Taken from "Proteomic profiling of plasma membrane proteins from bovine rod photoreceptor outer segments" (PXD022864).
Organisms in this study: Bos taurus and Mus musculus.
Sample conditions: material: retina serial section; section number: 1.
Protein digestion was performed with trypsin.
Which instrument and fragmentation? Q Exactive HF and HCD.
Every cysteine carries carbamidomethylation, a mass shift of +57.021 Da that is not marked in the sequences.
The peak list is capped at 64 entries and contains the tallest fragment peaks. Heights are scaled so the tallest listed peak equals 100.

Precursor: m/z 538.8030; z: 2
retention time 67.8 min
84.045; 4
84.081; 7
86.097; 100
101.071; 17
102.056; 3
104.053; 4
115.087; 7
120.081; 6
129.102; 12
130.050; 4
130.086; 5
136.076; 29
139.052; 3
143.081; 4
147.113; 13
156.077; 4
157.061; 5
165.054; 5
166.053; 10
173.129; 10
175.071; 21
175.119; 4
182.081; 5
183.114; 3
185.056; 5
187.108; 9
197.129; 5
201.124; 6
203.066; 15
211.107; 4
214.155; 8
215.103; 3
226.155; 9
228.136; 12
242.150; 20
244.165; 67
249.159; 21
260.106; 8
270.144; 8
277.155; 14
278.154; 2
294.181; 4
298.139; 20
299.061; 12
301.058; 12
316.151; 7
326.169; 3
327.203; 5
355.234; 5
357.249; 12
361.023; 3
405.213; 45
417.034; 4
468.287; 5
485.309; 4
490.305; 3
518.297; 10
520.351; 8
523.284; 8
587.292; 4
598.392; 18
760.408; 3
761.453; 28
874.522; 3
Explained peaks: 147.113 y1; 244.165 y2; 357.249 y3; 485.309 y4; 598.392 y5; 761.453 y6; 203.066 b2; 316.151 b3; 129.102 y1-18; 130.086 y1-17; 226.155 y2-18; 468.287 y4-17; 185.056 b2-18; 298.139 b3-18; 175.071 a2; 173.129 int SI-28; 183.114 int SI-18; 201.124 int SI; 214.155 int LQ-28; 242.150 int LQ; 249.159 int IY-28; 277.155 int IY; 355.234 int LQI; 405.213 int YLQ; 518.297 int IYLQ; 84.045 imm. Q-17; 84.081 imm. K-17; 86.097 imm. L/I; 101.071 imm. Q; 136.076 imm. Y
Candidates, best first: {"DSIYLQIPK": 0.99}
Calculated mass: 1075.5914 Da | Precursor mass error: +0.1 ppm | Neutral mass: 1075.591 Da | Residues whose order the peaks leave open: D1-S2